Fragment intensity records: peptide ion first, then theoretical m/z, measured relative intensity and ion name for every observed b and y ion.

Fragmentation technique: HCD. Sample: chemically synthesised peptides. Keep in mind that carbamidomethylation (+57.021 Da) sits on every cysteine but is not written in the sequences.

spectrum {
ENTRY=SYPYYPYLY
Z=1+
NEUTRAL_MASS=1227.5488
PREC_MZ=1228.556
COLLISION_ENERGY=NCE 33
mass/charge;Abund;annotation
182.081;3;y1
251.103;17;b2
295.165;44;y2
348.155;41;b3
458.229;12;y3
511.219;35;b4
555.281;100;y4
674.282;13;b5
718.345;34;y5
771.335;3;b6
978.461;9;y7
}

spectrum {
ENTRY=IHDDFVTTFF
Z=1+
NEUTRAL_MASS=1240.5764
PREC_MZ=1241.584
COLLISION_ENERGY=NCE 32
mass/charge;Abund;annotation
251.150;75;b2
313.155;6;y2
366.177;37;b3
481.204;69;b4
628.273;100;b5
727.341;66;b6
828.389;9;b7
929.436;7;b8
1076.505;5;b9
}

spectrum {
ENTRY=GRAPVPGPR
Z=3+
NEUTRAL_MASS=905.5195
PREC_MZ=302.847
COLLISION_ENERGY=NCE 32
mass/charge;Abund;annotation
143.087;1;b3(2+)
175.119;22;y1
191.614;1;b4(2+)
213.627;11;y4(2+)
214.130;38;b2
272.172;10;y2
285.167;100;b3
329.193;34;y3
382.220;6;b4
426.246;75;y4
481.288;7;b5
}

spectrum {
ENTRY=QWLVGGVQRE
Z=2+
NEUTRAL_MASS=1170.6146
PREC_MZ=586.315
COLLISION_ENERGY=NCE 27
mass/charge;Abund;annotation
304.162;4;y2
315.145;18;b2
372.704;5;y7(2+)
428.229;17;b3
432.220;7;y3
512.788;2;b9(2+)
522.285;1;y9(2+)
527.298;4;b4
531.289;4;y4
588.310;13;y5
645.331;100;y6
744.400;54;y7
857.484;46;y8
1043.563;2;y9
}

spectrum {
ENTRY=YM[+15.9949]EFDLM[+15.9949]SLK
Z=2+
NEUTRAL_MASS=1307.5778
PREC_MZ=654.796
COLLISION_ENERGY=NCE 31
mass/charge;Abund;annotation
147.113;15;y1
260.197;6;y2
311.106;51;b2
347.229;21;y3
435.225;1;y7(2+)
440.149;22;b3
494.264;15;y4
499.747;1;y8(2+)
573.264;14;y9(2+)
587.217;2;b4
607.348;24;y5
702.244;3;b5
722.375;31;y6
815.328;2;b6
869.444;49;y7
962.363;1;b7
998.486;100;y8
1145.522;10;y9
}

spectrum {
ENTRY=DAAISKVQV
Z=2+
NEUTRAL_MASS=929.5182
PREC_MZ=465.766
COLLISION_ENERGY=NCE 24
mass/charge;Abund;annotation
118.086;7;y1
187.071;66;b2
246.145;5;y2
258.108;73;b3
337.216;5;y6(2+)
343.198;7;b7(2+)
345.213;4;y3
371.193;12;b4
372.734;6;y7(2+)
407.227;2;b8(2+)
408.253;1;y8(2+)
458.225;3;b5
473.308;8;y4
560.340;100;y5
586.320;1;b6
673.424;59;y6
685.388;7;b7
744.461;49;y7
813.446;8;b8
}

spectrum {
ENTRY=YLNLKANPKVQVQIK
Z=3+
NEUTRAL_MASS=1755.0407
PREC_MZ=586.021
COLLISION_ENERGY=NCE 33
mass/charge;Abund;annotation
147.113;53;y1
244.166;6;y4(2+)
260.197;41;y2
277.155;78;b2
357.729;3;y6(2+)
388.255;18;y3
391.198;53;b3
421.777;4;y7(2+)
457.758;1;b8(2+)
470.303;36;y8(2+)
487.324;21;y4
504.282;8;b4
521.806;4;b9(2+)
527.324;9;y9(2+)
562.843;24;y10(2+)
571.340;8;b10(2+)
615.382;38;y5
626.890;63;y11(2+)
632.377;3;b5
635.369;6;b11(2+)
683.432;39;y12(2+)
684.904;5;b12(2+)
703.414;8;b6
714.451;59;y6
740.454;100;y13(2+)
748.933;5;b13(2+)
796.996;24;y14(2+)
805.475;2;b14(2+)
817.457;17;b7
842.546;7;y7
914.509;2;b8
939.599;31;y8
1042.604;1;b9
1053.641;11;y9
1124.679;17;y10
1141.673;1;b10
1252.774;4;y11
}

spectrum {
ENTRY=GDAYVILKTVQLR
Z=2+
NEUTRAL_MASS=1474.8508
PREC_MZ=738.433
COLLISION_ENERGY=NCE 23
mass/charge;Abund;annotation
173.056;1;b2
175.119;12;y1
244.093;15;b3
288.203;5;y2
372.740;2;y6(2+)
407.156;36;b4
416.262;10;y3
429.282;2;y7(2+)
485.824;18;y8(2+)
506.225;60;b5
515.330;16;y4
535.358;29;y9(2+)
616.378;66;y5
616.890;21;y10(2+)
619.309;43;b6
652.408;100;y11(2+)
732.393;27;b7
744.473;74;y6
857.557;67;y7
860.488;4;b8
961.535;7;b9
970.641;61;y8
1060.604;2;b10
1069.709;17;y9
1301.746;3;b12
}

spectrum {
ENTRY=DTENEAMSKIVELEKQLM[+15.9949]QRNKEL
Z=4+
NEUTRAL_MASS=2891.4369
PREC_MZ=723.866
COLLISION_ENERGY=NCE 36
mass/charge;Abund;annotation
132.102;100;y1
217.082;86;b2
389.239;9;y3
460.167;9;b4
588.314;14;y9(2+)
589.210;9;b5
652.361;16;y10(2+)
659.383;10;y5
672.382;11;y16(3+)
701.393;19;y17(3+)
716.882;11;y11(2+)
745.073;14;y18(3+)
768.752;32;y19(3+)
773.424;20;y12(2+)
787.442;16;y6
811.766;14;y20(3+)
837.946;20;y13(2+)
849.781;33;y21(3+)
887.480;59;y14(2+)
892.795;17;y22(3+)
944.022;18;y15(2+)
1051.586;14;y17(2+)
}